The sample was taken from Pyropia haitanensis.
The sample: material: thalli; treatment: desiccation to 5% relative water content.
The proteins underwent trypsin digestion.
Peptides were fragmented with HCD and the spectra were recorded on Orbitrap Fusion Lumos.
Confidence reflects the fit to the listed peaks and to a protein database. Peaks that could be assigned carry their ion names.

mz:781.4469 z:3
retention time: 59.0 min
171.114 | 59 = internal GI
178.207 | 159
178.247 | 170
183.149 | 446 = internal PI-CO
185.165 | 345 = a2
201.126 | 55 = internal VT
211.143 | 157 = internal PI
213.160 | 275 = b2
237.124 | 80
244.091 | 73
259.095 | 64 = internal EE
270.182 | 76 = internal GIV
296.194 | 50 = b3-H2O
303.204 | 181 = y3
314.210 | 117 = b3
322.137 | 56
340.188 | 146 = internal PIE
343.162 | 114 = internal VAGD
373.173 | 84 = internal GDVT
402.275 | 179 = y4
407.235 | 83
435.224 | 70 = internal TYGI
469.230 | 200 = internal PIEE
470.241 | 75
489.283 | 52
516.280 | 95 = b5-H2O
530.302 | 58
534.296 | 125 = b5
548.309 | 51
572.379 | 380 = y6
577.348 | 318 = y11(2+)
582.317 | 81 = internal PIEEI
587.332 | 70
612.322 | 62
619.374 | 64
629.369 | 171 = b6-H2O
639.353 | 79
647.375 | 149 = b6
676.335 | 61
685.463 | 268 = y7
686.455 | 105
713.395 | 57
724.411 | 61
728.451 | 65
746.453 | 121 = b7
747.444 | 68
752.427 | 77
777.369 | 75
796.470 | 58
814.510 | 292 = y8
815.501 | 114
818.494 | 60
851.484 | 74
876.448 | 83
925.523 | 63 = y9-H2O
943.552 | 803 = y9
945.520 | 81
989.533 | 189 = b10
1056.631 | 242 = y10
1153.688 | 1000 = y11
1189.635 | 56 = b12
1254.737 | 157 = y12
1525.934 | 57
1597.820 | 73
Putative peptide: LVTYGIVAGDVTPIEEIGLVGVK (confidence 0.99)
Mods: none | Cleavages seen: 15 of 22 | Stretches of unproven order: L1-V2, Y4-G5, A8-D10, G18-L19, G21-K23